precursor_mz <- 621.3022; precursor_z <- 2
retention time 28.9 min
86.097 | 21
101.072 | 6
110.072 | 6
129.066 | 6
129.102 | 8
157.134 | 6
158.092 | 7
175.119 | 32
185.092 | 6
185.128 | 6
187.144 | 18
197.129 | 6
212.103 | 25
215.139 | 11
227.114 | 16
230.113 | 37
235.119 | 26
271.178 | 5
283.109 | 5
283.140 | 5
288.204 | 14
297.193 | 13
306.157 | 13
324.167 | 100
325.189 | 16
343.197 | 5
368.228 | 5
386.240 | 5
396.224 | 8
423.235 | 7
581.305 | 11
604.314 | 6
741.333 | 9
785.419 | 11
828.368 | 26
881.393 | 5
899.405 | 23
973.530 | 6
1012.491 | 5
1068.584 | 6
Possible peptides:
1. GATLASC[+57.0215]GTVPHA: 99%
Modified residues: carbamidomethylation on C7
Formula: C51H84N16O18S
Calculated monoisotopic mass: 1240.5870 Da
Error: +2.3 ppm
Backbone bonds with an ion: 9 of 12
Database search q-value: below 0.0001
Organism: Frankia alni
Precursor neutral mass: 1240.590 Da
Stretches of unproven order: G1-A2, G8-T9, H12-A13
Identified fragments:
Imm-L/I	86.097
a2	101.072
Imm-H	110.072
b2	129.066
LA-28 internal	157.134
LA internal	185.128
TL-28 internal	187.144
VP internal	197.129
b3-18	212.103
TL internal	215.139
y2	227.114
b3	230.113
PH internal	235.119
y3-18	306.157
y3	324.167
b4-18	325.189
b4	343.197
b5-18	396.224
y4	423.235
y6	581.305
y7	741.333
y8	828.368
y9-18	881.393
y9	899.405
y10	1012.491

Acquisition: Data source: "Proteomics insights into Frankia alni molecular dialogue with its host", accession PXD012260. Sample species: Frankia alni ACN14a. Recorded for this sample: strain: ACN14a. Digest: trypsin. Measurements were performed with Q Exactive as the instrument.